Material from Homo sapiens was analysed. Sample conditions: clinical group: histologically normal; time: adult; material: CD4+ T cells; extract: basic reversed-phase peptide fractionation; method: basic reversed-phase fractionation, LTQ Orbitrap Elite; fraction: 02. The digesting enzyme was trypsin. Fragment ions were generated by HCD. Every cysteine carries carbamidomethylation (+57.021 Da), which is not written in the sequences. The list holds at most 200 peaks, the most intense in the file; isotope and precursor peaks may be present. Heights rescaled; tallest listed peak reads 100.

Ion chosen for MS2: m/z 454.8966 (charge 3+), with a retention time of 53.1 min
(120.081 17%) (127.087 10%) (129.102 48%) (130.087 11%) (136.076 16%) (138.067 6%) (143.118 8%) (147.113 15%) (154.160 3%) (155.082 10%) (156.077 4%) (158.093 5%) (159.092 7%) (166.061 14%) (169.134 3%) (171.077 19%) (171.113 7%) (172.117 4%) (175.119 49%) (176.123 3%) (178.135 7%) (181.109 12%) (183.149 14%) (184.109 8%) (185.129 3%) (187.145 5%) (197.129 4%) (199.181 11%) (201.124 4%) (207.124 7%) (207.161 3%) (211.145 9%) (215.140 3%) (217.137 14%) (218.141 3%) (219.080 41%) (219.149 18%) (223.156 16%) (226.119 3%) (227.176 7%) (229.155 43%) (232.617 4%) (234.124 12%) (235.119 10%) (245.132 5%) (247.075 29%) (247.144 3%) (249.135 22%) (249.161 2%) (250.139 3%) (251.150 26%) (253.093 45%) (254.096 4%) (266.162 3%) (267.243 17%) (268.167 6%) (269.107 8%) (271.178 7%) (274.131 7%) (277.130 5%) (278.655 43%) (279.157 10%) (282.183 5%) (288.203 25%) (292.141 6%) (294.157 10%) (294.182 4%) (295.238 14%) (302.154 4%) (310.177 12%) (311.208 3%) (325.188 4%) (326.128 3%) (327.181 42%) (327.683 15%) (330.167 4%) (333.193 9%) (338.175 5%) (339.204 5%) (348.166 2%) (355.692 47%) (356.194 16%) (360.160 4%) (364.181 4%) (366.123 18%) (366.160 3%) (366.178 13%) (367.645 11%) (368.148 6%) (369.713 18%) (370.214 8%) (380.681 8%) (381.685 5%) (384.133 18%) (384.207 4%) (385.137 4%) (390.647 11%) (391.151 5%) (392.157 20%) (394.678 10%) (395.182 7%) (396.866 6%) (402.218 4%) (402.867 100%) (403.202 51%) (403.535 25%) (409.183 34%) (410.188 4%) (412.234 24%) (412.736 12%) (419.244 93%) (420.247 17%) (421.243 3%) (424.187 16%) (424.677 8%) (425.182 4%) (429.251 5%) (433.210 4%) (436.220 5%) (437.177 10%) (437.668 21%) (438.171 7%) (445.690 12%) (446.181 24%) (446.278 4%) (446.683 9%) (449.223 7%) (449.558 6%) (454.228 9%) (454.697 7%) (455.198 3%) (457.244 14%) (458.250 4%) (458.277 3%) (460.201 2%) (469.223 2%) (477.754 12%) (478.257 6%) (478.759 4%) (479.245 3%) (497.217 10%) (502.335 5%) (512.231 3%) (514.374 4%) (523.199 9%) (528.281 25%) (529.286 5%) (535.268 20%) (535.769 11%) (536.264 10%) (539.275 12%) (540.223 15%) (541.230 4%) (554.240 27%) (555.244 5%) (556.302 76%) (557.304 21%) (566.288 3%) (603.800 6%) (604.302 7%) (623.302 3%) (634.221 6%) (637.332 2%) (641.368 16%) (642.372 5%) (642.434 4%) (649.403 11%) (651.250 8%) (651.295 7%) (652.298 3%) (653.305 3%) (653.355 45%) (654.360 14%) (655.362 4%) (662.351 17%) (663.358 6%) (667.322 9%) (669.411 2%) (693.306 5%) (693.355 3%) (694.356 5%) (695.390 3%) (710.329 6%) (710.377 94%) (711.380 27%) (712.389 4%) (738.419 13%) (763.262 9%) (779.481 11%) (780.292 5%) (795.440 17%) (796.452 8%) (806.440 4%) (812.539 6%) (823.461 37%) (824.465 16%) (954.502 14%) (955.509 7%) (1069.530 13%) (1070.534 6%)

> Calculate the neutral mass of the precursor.
It comes to 1361.668 Da, via (m/z − 1.00728) × 3.

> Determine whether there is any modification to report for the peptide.
Yes, carbamylation on the N-terminus.

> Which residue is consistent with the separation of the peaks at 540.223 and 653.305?
A residue mass of 113.084, that of leucine or isoleucine (L/I), matches the observed gap of 113.082.

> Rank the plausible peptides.
(carb)-LHDMLGPHMLR - 0.99

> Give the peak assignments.
175.119,y1
288.203,y2
419.244,y3
556.302,y4
278.655,y4(2+)
653.355,y5
327.181,y5(2+)
710.377,y6
355.692,y6(2+)
823.461,y7
412.234,y7(2+)
954.502,y8
477.754,y8(2+)
1069.530,y9
535.268,y9(2+)
603.800,y10(2+)
402.867,y10(3+)
294.157,b2
409.183,b3
540.223,b4
653.305,b5
710.329,b6
158.093,y1-NH3
271.178,y2-NH3
402.218,y3-NH3
539.275,y4-NH3
693.355,y6-NH3
806.440,y7-NH3
129.102,a1
266.162,a2
512.231,a4
449.223,precursor-NH3(3+)
127.087,int(GP-CO)
143.118,int(LG-CO)
155.082,int(GP)
171.113,int(LG)
207.124,int(PH-CO)
217.137,int(ML-CO)
219.080,int(DM-CO)
235.119,int(PH)
245.132,int(ML)
247.075,int(DM)
253.093,int(HD)
268.167,int(LGP)
269.107,int(HM)
292.141,int(GPH)
302.154,int(MLG)
360.160,int(DML)
366.160,int(PHM)
384.133,int(HDM)
479.245,int(PHML)
497.217,int(HDML)
176.123,y1 isotope
218.141,int(ML-CO) isotope
254.096,int(HD) isotope
279.157,y4(2+) isotope
327.683,y5(2+) isotope
356.194,y6(2+) isotope
385.137,int(HDM) isotope
403.202,y10(3+) isotope
403.535,y10(3+) 2nd isotope
410.188,b3 isotope
412.736,y7(2+) isotope
420.247,y3 isotope
449.558,precursor-NH3(3+) isotope
478.257,y8(2+) isotope
478.759,y8(2+) 2nd isotope
535.769,y9(2+) isotope
541.230,b4 isotope
557.304,y4 isotope
604.302,y10(2+) isotope
654.360,y5 isotope
655.362,y5 2nd isotope
711.380,y6 isotope
712.389,y6 2nd isotope
824.465,y7 isotope
955.509,y8 isotope
1070.534,y9 isotope